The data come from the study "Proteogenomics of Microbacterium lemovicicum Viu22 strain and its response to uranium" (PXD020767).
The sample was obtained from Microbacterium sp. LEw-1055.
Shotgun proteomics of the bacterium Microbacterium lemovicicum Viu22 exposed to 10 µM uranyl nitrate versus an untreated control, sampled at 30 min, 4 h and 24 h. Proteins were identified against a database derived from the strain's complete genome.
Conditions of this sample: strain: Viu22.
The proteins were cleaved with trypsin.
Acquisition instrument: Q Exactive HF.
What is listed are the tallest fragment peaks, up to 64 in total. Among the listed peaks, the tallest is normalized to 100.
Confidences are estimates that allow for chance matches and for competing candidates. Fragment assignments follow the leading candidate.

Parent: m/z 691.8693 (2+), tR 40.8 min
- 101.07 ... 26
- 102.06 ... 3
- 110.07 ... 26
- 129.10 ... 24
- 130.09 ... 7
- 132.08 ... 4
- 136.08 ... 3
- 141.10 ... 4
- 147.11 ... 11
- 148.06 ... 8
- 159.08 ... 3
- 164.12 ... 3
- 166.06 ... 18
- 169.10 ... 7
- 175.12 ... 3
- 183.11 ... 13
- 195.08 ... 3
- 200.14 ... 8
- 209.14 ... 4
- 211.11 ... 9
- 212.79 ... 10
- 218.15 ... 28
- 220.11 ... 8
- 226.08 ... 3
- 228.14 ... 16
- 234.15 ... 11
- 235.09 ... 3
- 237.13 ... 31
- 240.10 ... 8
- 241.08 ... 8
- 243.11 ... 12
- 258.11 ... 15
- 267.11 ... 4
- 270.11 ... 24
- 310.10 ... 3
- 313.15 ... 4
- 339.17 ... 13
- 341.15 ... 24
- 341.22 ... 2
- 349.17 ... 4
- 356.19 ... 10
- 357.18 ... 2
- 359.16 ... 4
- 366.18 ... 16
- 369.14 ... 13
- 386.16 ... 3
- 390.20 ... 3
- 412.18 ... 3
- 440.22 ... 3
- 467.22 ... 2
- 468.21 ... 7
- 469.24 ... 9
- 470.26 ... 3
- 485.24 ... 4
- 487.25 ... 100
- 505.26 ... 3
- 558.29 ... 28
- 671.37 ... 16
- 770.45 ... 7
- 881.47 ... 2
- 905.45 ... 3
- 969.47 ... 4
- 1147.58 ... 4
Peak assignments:
147.11,y1
218.15,y2
390.20,y4
487.25,y5
558.29,y6
671.37,y7
770.45,y8
228.14,b2
356.19,b3
485.24,b4
129.10,y1-H2O
130.09,y1-NH3
469.24,y5-H2O
881.47,y9-NH3
211.11,b2-NH3
339.17,b3-NH3
467.22,b4-H2O
468.21,b4-NH3
1147.58,b11-H2O
200.14,a2
141.10,internal AP-CO
169.10,internal AP
240.10,internal QE-H2O
243.11,internal NQ
258.11,internal QE
270.11,internal PGD
341.15,internal APGD
341.22,internal QVL
357.18,internal EQV
386.16,internal QEQ
101.07,imm Q
102.06,imm E
First choice: LNQEQVLAPGDAK
P(correct): 99%
Modifications: none; Mass error: +2.8 ppm; Share of listed intensity explained: 66%; Cleavages seen: 10 of 12; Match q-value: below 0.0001; Order not shown by the fragments: L1-N2, G10-D11